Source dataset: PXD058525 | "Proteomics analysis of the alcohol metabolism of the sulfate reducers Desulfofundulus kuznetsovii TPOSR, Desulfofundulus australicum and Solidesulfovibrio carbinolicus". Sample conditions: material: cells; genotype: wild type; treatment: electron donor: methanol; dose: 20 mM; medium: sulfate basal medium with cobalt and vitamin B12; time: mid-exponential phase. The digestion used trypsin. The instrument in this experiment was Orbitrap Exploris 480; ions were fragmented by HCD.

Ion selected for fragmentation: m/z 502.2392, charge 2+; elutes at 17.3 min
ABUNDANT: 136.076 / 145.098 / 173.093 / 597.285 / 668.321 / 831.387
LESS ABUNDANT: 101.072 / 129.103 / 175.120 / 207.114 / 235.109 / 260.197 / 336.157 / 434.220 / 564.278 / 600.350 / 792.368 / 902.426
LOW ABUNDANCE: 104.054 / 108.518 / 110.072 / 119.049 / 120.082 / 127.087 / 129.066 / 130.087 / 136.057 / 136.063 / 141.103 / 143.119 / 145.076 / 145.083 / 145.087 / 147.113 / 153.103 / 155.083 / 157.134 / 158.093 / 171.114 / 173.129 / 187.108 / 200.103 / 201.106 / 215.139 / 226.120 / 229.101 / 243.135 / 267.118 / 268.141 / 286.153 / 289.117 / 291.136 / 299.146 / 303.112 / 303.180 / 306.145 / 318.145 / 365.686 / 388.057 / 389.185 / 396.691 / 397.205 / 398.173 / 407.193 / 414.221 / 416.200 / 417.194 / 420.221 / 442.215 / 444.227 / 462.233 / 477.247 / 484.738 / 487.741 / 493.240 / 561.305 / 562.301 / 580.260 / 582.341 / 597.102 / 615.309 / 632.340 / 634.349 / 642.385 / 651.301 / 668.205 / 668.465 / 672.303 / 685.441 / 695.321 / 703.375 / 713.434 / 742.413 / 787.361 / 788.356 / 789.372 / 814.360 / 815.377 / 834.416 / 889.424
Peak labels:
101.072	Imm-Q
104.054	Imm-M
136.076	Imm-Y
145.098	a2
155.083	b2-H2O
158.093	y1-NH3
173.093	b2
175.120	y1
207.114	AY-CO internal
235.109	AY internal
286.153	y2-NH3
299.146	y4^2+
303.180	y2
306.145	AYA internal
318.145	b3-H2O
336.157	b3
389.185	b4-H2O
398.173	YAY internal
407.193	b4
416.200	y6^2+
417.194	y3-NH3
434.220	y3
580.260	y4-NH3
597.285	y4
651.301	y5-NH3
668.321	y5
814.360	y6-NH3
831.387	y6
902.426	y7
Leading candidate: TAYAYMQR
Probability correct: 99%
Chemical formula: C44H66N12O13S
Calculated mass: 1002.4593 Da
Intensity explained: 71%
Source protein: D-lactate dehydrogenase (cytochrome) (C3Y92_11995, A0A4P6HL31)
Residues the ladder does not order: none